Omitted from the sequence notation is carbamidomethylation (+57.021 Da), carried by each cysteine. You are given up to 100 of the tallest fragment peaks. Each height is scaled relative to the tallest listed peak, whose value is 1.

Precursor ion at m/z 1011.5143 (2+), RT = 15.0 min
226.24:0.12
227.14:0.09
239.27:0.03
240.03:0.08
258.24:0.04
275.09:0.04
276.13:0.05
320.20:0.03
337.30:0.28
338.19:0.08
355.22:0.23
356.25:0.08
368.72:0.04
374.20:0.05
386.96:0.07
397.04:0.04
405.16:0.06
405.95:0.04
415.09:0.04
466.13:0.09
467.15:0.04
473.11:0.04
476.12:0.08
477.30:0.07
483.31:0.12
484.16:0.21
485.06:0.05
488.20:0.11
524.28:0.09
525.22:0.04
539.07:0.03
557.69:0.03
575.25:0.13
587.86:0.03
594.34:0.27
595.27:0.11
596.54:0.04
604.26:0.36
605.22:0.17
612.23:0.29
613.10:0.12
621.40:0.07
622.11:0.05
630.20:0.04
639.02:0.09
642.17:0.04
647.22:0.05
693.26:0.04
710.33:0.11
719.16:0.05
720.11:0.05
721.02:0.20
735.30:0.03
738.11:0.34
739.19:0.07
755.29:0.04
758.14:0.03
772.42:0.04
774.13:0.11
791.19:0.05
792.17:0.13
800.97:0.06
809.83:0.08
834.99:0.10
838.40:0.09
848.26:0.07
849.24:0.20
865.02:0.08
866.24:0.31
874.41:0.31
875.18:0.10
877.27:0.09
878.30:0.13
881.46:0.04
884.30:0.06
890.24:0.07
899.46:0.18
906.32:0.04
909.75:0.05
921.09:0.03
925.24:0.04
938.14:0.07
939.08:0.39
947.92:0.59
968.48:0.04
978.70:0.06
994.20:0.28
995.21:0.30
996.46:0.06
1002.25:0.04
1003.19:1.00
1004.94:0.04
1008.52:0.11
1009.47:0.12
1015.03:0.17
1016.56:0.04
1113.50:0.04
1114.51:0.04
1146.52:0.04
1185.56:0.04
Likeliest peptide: KPEKEPEAVHSADKAEEK (very high, 99%)
Modifications: none
Molecular formula: C86H140N24O32
Matched intensity: 34%
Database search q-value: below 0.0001
Protein's organism: Bacillus subtilis
Residues the ladder does not order: P6-E7, S11-D13, E17-K18
Labelled peaks: b2+ at 226.24, y2-H2O+ at 258.24, y2+ at 276.13, b3-H2O+ at 337.30, b3+ at 355.22, y3+ at 405.16, b4-NH3+ at 466.13, b4-NH3+ 13C at 467.15, y4+ at 476.12, b4+ at 483.31, b5-H2O+ at 594.34, y5+ at 604.26, y5+ 13C at 605.22, b5+ at 612.23, b5+ 13C at 613.10, y7-H2O+ at 772.42, b14++ at 774.13, b7+ at 838.40, b16++ at 874.41, y8+ at 877.27, a8+ at 881.46, y17++ at 947.92, y9-H2O+ at 996.46, b9+ at 1008.52, y10+ at 1113.50, y10+ 13C at 1114.51

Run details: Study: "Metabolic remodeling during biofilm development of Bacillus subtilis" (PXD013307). The material is from Bacillus subtilis subsp. subtilis NCIB 3610 = ATCC 6051 = DSM 10. Recorded for this sample: strain: NCIB 3610; material: pellicle biofilm cells; time: 32 h. Cleavage enzyme: trypsin. The data were collected using HCD fragmentation. MS2 resolution: low (0.5 m/z tolerance).